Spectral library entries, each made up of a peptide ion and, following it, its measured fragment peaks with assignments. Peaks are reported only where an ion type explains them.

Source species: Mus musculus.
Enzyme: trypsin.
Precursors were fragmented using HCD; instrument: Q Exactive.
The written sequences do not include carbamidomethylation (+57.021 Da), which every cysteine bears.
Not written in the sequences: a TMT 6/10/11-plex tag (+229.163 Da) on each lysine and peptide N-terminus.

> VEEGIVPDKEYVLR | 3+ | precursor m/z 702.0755
1248.723[13] y8; 1151.661[6] y7; 1068.582[13] b8;
1036.636[15] y6; 856.499[29] b6; 778.445[6] b10^2 13C;
777.941[5] b10^2; 757.431[60] b5; 750.443[7] y11-18^2;
749.441[7] int. KEYV; 729.435[23] a5; 650.372[10] int. KEY;
644.346[73] b4; 624.862[20] y8^2; 616.355[6] a4;
587.325[22] b3; 576.336[12] y7^2; 567.827[5] y7-17^2;
559.329[9] a3; 550.336[19] y4; 518.822[83] y6^2;
487.308[9] int. KE; 458.282[30] b2; 430.288[6] a2;
329.239[27] b1; 301.244[21] a1; 288.204[12] y2;
271.177[8] y2-17; 230.171[100] whole tag; 175.119[86] y1;
158.093[13] y1-17; 112.088[7] imm R-17; 102.055[5] imm E
Confidence in the match: near certain, 99%